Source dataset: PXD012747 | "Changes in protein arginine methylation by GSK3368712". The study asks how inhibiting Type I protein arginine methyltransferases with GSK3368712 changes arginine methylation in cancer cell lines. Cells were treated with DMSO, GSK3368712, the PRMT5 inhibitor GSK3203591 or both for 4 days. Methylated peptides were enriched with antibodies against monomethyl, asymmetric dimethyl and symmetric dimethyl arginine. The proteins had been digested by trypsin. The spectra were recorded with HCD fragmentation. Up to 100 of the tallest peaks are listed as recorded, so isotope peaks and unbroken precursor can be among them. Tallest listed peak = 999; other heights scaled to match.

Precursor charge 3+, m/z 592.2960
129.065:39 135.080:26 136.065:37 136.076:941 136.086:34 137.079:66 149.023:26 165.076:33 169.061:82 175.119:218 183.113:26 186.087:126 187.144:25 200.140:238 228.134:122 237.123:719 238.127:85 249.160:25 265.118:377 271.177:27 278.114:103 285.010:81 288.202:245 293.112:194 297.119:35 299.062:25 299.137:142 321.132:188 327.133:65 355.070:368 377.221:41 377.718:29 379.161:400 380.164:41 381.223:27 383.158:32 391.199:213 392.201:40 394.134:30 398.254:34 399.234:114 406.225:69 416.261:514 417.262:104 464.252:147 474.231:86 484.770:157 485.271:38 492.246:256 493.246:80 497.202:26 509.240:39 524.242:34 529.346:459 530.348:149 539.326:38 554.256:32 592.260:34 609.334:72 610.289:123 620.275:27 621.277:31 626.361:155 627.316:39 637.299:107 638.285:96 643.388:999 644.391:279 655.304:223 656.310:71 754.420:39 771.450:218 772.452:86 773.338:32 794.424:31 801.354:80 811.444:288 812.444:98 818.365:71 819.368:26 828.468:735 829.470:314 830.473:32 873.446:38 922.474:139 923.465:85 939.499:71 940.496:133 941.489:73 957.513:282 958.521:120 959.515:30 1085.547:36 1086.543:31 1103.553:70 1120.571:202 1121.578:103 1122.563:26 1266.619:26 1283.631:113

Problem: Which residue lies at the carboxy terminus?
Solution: That is arginine (R).

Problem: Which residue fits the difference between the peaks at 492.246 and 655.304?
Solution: The match is tyrosine (Y): gap 163.058, residue mass 163.063.

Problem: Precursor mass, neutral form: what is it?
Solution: Subtract 1.00728 from the m/z and multiply the result by 3: 1773.866 Da.

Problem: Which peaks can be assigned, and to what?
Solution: 175.119 (y1), 288.202 (y2), 416.261 (y3), 529.346 (y4), 643.388 (y5), 771.450 (y6), 828.468 (y7), 957.513 (y8), 1120.571 (y9), 1283.631 (y10), 265.118 (b2), 379.161 (b3), 492.246 (b4), 655.304 (b5), 818.365 (b6), 271.177 (y2-NH3), 398.254 (y3-H2O), 399.234 (y3-NH3), 626.361 (y5-NH3), 754.420 (y6-NH3), 377.718 (y6-NH3++), 811.444 (y7-NH3), 406.225 (y7-NH3++), 939.499 (y8-H2O), 1103.553 (y9-NH3), 1266.619 (y10-NH3), 474.231 (b4-H2O), 637.299 (b5-H2O), 638.285 (b5-NH3), 237.123 (a2), 464.252 (a4), 627.316 (a5), 186.087 (GQ internal), 200.140 (NL-CO internal), 228.134 (NL internal), 278.114 (YN internal), 293.112 (YE internal), 299.137 (YY-CO internal), 327.133 (YY internal), 391.199 (YNL internal), 554.256 (YNLY internal), 136.076 (immonium Y), 137.079 (immonium Y M+1), 238.127 (a2 M+1), 380.164 (b3 M+1), 392.201 (YNL internal M+1), 417.262 (y3 M+1), 493.246 (b4 M+1), 530.348 (y4 M+1), 644.391 (y5 M+1), 656.310 (b5 M+1), 772.452 (y6 M+1), 812.444 (y7-NH3 M+1), 819.368 (b6 M+1), 829.470 (y7 M+1), 830.473 (y7 M+2), 958.521 (y8 M+1), 1121.578 (y9 M+1)

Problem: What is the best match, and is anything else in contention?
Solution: TYNLYYEGQNLQLR
Reliability: confident, 99%

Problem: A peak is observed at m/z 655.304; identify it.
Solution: Peak m/z 655.304 -> b5: the first 5 residues (TYNLY), charge 1+.

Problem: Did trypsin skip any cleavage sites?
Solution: No site was missed.

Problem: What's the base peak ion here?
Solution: The annotation at m/z 643.388 is y5, which stands for the last 5 residues (NLQLR), charge 1+.

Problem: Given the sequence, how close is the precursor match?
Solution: Theory gives m/z 592.2968; the error is then -1.4 ppm.